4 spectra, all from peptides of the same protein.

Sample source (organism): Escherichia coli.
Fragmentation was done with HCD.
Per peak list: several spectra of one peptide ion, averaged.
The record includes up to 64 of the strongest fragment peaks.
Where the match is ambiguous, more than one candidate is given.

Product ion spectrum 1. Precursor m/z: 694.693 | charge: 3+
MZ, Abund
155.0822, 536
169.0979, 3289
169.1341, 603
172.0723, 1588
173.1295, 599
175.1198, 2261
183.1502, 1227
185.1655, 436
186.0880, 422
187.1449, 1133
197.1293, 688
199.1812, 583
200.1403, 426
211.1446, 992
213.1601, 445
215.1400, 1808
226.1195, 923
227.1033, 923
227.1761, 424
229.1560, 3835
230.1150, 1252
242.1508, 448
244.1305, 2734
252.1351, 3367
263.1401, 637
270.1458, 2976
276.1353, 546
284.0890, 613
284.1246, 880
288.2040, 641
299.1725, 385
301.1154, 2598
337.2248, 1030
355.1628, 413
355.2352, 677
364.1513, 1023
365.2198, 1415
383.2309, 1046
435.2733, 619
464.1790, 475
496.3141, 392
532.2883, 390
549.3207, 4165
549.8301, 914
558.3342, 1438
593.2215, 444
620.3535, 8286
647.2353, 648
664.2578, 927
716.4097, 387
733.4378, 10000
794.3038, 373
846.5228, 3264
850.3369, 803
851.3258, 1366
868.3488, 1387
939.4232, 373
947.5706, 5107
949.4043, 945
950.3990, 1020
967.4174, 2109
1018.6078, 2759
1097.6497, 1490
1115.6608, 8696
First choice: NGEYEAFGVPATILANFLR [confident]
What each peak is:
169.0979	internal-PA
169.1341	internal-VP-CO
172.0723	b2
175.1198	y1
186.0880	internal-AN
187.1449	internal-TI-CO
197.1293	internal-VP
199.1812	internal-IL-CO
215.1400	internal-TI
227.1761	internal-IL
252.1351	internal-PAT-H2O
270.1458	internal-PAT
276.1353	internal-AFG
284.0890	b3-NH3
288.2040	y2
299.1725	internal-LAN
301.1154	b3
364.1513	internal-YEA
383.2309	internal-PATI
435.2733	y3
464.1790	b4
496.3141	internal-PATIL
532.2883	y4-NH3
549.3207	y4
558.3342	y10(2+)
593.2215	b5
620.3535	y5
647.2353	b6-NH3
664.2578	b6
716.4097	y6-NH3
733.4378	y6
794.3038	b7-NH3
846.5228	y7
850.3369	b8-H2O
851.3258	b8-NH3
868.3488	b8
939.4232	a9
947.5706	y8
949.4043	b9-H2O
950.3990	b9-NH3
967.4174	b9
1018.6078	y9
1097.6497	y10-H2O
1115.6608	y10

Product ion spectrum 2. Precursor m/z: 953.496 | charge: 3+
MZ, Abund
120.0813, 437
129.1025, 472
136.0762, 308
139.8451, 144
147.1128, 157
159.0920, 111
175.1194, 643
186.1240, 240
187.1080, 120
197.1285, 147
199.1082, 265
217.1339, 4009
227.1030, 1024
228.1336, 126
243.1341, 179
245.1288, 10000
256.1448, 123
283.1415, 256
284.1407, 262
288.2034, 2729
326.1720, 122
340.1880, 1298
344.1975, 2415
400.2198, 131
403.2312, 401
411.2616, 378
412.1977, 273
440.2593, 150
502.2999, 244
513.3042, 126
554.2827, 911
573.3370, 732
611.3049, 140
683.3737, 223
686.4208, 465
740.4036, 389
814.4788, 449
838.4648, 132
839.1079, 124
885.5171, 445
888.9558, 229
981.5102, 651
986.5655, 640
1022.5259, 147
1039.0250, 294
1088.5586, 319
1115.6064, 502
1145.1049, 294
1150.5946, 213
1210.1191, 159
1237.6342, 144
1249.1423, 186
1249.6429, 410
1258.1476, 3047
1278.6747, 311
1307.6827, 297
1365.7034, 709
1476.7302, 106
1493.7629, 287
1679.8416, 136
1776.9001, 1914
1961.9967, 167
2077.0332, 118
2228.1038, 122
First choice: PFVPELVDGKPWQSYETAQIAVDLR [confident]
What each peak is:
120.0813	immonium F
136.0762	immonium Y
159.0920	immonium W
175.1194	y1
186.1240	internal-GK
197.1285	internal-VP
199.1082	internal-PE-CO
217.1339	a2
227.1030	internal-PE
243.1341	internal-EL
245.1288	b2
256.1448	internal-PW-CO
284.1407	internal-PW
288.2034	y2
326.1720	internal-VPE
340.1880	internal-PEL
344.1975	b3
400.2198	internal-VDGK
403.2312	y3
412.1977	internal-PWQ
502.2999	y4
554.2827	internal-PELVD
573.3370	y5
611.3049	internal-PELVDG
683.3737	b6
686.4208	y6
814.4788	y7
839.1079	y22(3+)
885.5171	y8
888.9558	y15(2+)
981.5102	y17(2+)
986.5655	y9
1039.0250	y18(2+)
1088.5586	y19(2+)
1115.6064	y10
1145.1049	y20(2+)
1249.1423	y22-H2O(2+)
1249.6429	y22-NH3(2+)
1258.1476	y22(2+)
1278.6747	y11
1307.6827	y23(2+)
1679.8416	y14
1776.9001	y15
1961.9967	y17
2077.0332	y18

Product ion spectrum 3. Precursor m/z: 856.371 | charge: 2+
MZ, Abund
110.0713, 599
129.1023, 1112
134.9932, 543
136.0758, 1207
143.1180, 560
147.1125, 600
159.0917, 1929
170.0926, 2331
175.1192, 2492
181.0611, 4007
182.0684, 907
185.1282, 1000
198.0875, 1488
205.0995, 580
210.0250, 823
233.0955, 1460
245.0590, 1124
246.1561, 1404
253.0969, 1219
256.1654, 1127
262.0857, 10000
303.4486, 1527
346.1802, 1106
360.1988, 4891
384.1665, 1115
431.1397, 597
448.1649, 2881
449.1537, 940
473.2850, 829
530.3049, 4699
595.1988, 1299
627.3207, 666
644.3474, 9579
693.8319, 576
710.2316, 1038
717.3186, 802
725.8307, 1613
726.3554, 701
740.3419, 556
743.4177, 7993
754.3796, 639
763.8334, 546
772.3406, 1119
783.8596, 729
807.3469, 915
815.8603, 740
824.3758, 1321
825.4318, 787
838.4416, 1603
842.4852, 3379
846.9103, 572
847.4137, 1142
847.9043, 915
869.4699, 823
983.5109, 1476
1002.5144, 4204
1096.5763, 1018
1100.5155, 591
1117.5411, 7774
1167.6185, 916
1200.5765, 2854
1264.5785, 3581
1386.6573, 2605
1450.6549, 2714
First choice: NM[Oxidation]WM[Oxidation]DC[Carbamidomethyl]VVNGINAR [confident]
What each peak is:
159.0917	immonium W
175.1192	y1
198.0875	b2-CH4SO
245.0590	b2-NH3
246.1561	y2
262.0857	b2
360.1988	y3
384.1665	b3-CH4SO
431.1397	b3-NH3
448.1649	b3
449.1537	internal-WM[Oxidation]D
473.2850	y4
530.3049	y5
595.1988	b4
627.3207	y6-NH3
644.3474	y6
693.8319	y12-CH4SO(2+)
710.2316	b5
717.3186	y12-NH3(2+)
725.8307	y12(2+)
743.4177	y7
824.3758	prec-CH4SO(2+)
842.4852	y8
1002.5144	y9
1100.5155	y10-NH3
1117.5411	y10
1200.5765	y11-CH4SO
1264.5785	y11
1386.6573	y12-CH4SO
1450.6549	y12

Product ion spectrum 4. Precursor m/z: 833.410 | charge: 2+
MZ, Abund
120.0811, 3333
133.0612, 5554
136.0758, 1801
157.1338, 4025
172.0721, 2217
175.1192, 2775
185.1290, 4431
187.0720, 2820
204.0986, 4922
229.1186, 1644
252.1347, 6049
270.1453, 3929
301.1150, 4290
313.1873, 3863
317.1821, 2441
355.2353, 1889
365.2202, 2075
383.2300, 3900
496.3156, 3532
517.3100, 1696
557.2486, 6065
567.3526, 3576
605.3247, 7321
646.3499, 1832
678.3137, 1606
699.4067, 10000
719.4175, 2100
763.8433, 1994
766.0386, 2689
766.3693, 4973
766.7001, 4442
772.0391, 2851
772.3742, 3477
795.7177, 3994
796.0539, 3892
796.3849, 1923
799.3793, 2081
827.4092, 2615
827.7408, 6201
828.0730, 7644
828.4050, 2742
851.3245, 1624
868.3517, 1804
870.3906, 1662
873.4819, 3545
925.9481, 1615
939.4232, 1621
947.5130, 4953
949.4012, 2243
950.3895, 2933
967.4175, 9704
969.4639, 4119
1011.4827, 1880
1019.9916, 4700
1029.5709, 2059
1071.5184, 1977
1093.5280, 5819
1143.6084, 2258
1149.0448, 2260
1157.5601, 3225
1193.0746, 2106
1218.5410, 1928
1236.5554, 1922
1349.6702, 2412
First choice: NGEYEAFGVPATILAN [confident]
What each peak is:
120.0811	immonium F
133.0612	y1
136.0758	immonium Y
172.0721	b2
187.0720	y2-NH3
204.0986	y2
252.1347	internal-PAT-H2O
270.1453	internal-PAT
301.1150	b3
317.1821	y3
383.2300	internal-PATI
496.3156	internal-PATIL
567.3526	internal-PATILA
699.4067	y7
851.3245	b8-NH3
868.3517	b8
939.4232	a9
949.4012	b9-H2O
950.3895	b9-NH3
967.4175	b9
1218.5410	b12-H2O
1236.5554	b12

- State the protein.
  Inducible ornithine decarboxylase (speF, P24169).

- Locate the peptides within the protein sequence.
  NMWMDCVVNGINAR (419-432), PFVPELVDGKPWQSYETAQIAVDLR (444-468), NGEYEAFGVPATILAN (507-522), NGEYEAFGVPATILANFLR (507-525).

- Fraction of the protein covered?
  8% of the protein: 58 of 732 residues.